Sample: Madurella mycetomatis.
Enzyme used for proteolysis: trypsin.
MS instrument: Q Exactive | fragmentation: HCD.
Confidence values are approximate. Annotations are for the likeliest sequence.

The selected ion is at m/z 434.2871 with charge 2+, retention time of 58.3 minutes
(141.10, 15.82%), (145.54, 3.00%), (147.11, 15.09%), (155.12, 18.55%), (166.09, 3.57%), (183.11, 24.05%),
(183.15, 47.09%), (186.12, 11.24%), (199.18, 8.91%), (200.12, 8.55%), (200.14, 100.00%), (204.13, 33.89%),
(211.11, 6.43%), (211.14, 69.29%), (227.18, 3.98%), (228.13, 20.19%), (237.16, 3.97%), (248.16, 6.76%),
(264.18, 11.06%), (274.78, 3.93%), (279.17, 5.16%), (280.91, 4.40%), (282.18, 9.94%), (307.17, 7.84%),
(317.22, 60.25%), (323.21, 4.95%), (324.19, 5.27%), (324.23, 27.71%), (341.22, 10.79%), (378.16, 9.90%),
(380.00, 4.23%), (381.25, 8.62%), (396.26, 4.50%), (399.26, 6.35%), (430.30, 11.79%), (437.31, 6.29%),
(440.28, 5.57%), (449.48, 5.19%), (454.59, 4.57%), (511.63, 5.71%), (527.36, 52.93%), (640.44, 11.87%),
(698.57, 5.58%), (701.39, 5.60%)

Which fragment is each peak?
147.11 (y1), 183.15 (internal-LP-CO), 186.12 (y2-H2O), 199.18 (internal-LL-CO), 200.14 (a2), 204.13 (y2), 211.11 (b2-NH3), 211.14 (internal-LP), 227.18 (internal-LL), 228.13 (b2), 264.18 (y5^2), 317.22 (y3), 323.21 (b3-H2O), 324.19 (b3-NH3), 324.23 (internal-LLP), 341.22 (b3), 381.25 (internal-PLLG), 430.30 (y4), 437.31 (internal-LLPL), 527.36 (y5), 640.44 (y6)

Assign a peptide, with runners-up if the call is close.
NLLPLLGK (very high, 99%)

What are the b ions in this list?
b2 and b3.